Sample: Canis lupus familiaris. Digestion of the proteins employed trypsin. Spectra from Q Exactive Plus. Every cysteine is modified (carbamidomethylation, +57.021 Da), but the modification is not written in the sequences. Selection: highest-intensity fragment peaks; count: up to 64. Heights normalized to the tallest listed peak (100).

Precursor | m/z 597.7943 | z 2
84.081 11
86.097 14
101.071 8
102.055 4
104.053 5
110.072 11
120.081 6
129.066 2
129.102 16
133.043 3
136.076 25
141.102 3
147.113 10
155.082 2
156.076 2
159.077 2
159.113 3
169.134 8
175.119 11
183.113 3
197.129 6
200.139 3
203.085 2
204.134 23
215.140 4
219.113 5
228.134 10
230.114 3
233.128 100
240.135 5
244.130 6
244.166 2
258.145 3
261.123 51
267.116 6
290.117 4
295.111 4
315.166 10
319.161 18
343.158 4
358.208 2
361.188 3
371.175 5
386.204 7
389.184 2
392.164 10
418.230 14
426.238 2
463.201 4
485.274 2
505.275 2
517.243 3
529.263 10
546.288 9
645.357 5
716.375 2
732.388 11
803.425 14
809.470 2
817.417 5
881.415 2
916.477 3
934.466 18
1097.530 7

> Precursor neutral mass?
From (m/z − 1.00728) × 2 we get 1193.574 Da.

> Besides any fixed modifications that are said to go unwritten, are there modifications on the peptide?
No reportable modification.

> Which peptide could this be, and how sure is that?
- PYMASVQVDGK	high

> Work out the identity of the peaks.
84.081	imm(K-17)
101.071	imm(Q)
104.053	imm(M)
129.102	y1-18
136.076	imm(Y)
147.113	y1
159.077	int. AS
200.139	int. VQ-28
203.085	int. MA
204.134	y2
228.134	int. VQ
233.128	a2
240.135	int. ASV-18
258.145	int. ASV
261.123	b2
267.116	int. YM-28
290.117	int. MAS
295.111	int. YM
315.166	int. SVQ
319.161	y3
386.204	int. ASVQ
389.184	int. MASV
392.164	b3
418.230	y4
463.201	b4
529.263	y5-17
546.288	y5
645.357	y6
732.388	y7
803.425	y8
934.466	y9
1097.530	y10

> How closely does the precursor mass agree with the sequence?
A theoretical m/z of 597.7948 puts the error at -0.8 ppm.